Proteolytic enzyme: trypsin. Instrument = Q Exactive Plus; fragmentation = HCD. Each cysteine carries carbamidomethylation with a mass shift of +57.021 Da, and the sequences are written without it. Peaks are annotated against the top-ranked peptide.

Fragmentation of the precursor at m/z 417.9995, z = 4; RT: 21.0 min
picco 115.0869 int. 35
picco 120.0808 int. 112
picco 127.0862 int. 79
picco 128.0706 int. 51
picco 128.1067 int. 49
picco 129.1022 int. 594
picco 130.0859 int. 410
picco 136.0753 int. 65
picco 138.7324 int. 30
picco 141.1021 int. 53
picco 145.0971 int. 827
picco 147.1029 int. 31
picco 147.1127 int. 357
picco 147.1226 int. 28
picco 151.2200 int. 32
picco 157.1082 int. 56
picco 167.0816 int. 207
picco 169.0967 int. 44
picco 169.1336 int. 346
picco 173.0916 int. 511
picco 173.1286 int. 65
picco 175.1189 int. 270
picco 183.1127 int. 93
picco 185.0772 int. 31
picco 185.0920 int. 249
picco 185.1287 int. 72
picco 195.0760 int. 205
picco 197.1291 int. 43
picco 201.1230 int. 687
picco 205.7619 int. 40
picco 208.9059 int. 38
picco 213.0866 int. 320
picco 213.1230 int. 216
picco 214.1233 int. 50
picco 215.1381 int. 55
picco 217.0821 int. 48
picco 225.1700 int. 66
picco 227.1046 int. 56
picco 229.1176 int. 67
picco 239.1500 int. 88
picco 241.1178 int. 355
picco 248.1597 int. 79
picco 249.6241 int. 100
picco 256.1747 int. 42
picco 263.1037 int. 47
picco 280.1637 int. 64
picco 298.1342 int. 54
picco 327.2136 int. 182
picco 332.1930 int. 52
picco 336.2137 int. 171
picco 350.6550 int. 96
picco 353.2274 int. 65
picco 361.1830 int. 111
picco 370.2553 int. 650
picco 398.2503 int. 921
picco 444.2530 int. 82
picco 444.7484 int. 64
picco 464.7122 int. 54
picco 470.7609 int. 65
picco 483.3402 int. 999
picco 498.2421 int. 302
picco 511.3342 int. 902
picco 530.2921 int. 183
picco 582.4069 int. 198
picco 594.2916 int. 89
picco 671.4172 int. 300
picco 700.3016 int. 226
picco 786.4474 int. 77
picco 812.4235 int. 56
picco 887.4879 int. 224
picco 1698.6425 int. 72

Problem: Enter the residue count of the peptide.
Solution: 16 residues long.

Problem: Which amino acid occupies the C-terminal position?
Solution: Lysine, symbol K.

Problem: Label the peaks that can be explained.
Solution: 127.09 b2-NH3 2+ | 129.10 y1-H2O | 130.09 y1-NH3 | 147.11 y1 | 248.16 y2 | 256.17 b5 2+ | 327.21 b3 | 336.21 y6 2+ | 353.23 internal VRP | 370.26 a4 | 398.25 b4 | 444.25 y8 2+ | 470.76 y9-H2O 2+ | 483.34 a5 | 511.33 b5 | 530.29 y10 2+ | 671.42 y6 | 786.45 y7 | 887.49 y8

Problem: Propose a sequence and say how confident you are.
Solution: RLGAIVTATDVRPATK
Confidence in the match: 0.99

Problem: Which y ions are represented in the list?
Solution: y1, y2, y6, y7, y8 and y10.

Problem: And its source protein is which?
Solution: NAD(P) transhydrogenase subunit alpha part 1 (pntA, A0A9W6LQU9, Methylocystis echinoides), residues 188 to 203.